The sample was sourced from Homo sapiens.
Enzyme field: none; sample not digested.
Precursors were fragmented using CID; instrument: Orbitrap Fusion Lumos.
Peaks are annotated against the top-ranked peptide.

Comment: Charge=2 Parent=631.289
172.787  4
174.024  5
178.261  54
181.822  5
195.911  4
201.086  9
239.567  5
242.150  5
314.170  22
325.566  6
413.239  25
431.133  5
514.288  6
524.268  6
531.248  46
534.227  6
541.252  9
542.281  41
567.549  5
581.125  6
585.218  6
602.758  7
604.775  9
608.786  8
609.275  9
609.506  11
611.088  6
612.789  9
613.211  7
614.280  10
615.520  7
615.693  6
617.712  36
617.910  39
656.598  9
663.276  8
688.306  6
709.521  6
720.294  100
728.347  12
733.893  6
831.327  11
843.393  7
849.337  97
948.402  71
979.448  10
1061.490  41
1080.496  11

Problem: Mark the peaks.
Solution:
| m/z | ion |
|---|---|
| 534.227 | y4 |
| 663.276 | y5 +E |
| 720.294 | y6 +G |
| 849.337 | y7 +E |
| 948.402 | y8 +V |
| 1061.490 | y9 +I |
| 531.248 | y9++ |
| 201.086 | b2 +AE |
| 314.170 | b3 +I |
| 413.239 | b4 +V |
| 542.281 | b5 +E |
| 728.347 | b7 +GE |
| 979.448 | b9 +NH |
| 1080.496 | b10 +T |
| 831.327 | y7-H2O |
| 524.268 | b5-H2O |
| 514.288 | a5 |

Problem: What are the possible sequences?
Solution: {"AEIVEGENHTY": 0.99}

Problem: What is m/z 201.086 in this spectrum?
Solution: For m/z 201.086, the assignment is b2: the first 2 residues (AE), charge 1+.

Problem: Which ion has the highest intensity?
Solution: For m/z 720.294, the assignment is y6: the last 6 residues (GENHTY), charge 1+.

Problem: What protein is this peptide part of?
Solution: Filamin-A (FLNA, P21333), residues 2188 to 2198.